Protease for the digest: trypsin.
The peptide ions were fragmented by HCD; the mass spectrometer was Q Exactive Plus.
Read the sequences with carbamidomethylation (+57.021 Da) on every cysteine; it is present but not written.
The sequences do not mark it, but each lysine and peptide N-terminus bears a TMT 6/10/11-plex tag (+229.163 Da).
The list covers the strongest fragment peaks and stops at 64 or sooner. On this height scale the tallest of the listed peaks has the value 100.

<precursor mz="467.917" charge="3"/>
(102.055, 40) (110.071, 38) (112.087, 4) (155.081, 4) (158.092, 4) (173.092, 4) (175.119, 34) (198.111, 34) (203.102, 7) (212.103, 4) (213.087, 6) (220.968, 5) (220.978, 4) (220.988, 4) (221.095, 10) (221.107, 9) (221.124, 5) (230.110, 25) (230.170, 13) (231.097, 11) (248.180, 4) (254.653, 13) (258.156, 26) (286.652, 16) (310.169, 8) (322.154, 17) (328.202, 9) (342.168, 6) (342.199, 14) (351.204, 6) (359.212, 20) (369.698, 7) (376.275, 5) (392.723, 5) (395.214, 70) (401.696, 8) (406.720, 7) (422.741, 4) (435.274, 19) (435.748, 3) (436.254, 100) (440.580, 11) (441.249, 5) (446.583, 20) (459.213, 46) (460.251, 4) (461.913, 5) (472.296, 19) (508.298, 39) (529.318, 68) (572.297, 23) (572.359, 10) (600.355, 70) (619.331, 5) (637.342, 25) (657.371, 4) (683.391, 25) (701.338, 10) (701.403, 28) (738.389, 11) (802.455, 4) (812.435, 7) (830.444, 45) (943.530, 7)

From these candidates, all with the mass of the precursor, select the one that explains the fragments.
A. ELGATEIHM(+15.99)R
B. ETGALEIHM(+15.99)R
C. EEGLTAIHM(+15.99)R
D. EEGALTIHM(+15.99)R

Which one? A, ELGATEIHM(+15.99)R.

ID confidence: firm
Ion assignments: 102.055: Imm-E, 110.071: Imm-H, 112.087: Imm-R-NH3, 155.081: internal-AT-H2O, 158.092: y1-NH3, 173.092: internal-AT, 175.119: y1, 198.111: y3-CH4SO^2, 203.102: internal-TE-CO, 213.087: internal-TE-H2O, 230.110: y3^2, 230.170: intact tag, 231.097: internal-TE, 254.653: y4-CH4SO^2, 258.156: y2-CH4SO, 286.652: y4^2, 322.154: y2, 342.168: y5-H2O^2, 359.212: b1, 369.698: y6-CH4SO^2, 395.214: y3-CH4SO, 401.696: y6^2, 446.583: prec-CH4SO^3, 459.213: y3, 461.913: prec-H2O^3, 472.296: b2, 508.298: y4-CH4SO, 529.318: b3, 572.297: y4, 572.359: a4, 600.355: b4, 637.342: y5-CH4SO, 683.391: b5-H2O, 701.338: y5, 701.403: b5, 738.389: y6-CH4SO, 802.455: a6, 812.435: b6-H2O, 830.444: b6, 943.530: b7